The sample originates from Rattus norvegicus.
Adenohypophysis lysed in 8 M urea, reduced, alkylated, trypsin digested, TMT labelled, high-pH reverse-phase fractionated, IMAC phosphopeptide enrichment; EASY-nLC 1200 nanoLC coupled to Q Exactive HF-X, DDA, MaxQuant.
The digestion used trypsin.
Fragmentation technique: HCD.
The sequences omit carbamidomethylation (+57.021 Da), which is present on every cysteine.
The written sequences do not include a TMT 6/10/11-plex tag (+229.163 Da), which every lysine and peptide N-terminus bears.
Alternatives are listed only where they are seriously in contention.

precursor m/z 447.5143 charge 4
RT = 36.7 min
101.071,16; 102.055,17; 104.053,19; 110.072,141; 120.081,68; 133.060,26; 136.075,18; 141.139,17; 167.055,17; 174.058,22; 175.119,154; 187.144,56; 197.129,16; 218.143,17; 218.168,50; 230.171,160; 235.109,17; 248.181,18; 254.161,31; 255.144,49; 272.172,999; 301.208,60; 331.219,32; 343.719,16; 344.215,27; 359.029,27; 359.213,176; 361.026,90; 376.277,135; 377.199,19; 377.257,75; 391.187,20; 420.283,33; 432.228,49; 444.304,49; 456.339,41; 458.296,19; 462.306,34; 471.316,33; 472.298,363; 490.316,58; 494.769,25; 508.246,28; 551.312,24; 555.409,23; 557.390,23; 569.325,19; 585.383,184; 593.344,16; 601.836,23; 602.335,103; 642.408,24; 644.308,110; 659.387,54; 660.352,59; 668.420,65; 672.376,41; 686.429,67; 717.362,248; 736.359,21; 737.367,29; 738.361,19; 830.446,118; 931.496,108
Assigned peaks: imm. E 102.06 | y1 175.12 | tag ion 230.17 | y2-H2O 254.16 | y2-NH3 255.14 | y2 272.17 | a1 331.22 | b1 359.21 | a2 444.30 | b2 472.30 | y6^2+ 494.77 | y7^2+ 551.31 | a3 557.39 | b3 585.38 | y8^2+ 601.84 | internal DEK 602.34 | b4-H2O 668.42 | b4 686.43 | internal DEKD 717.36
What it could be:
1. ELLTLDEKDPR: high
Formula: C73[13C]8H137N17[15N]2O25; Precursor mass error: +2.2 ppm; Matched intensity: 59%; Backbone bonds with an ion: 7 of 10; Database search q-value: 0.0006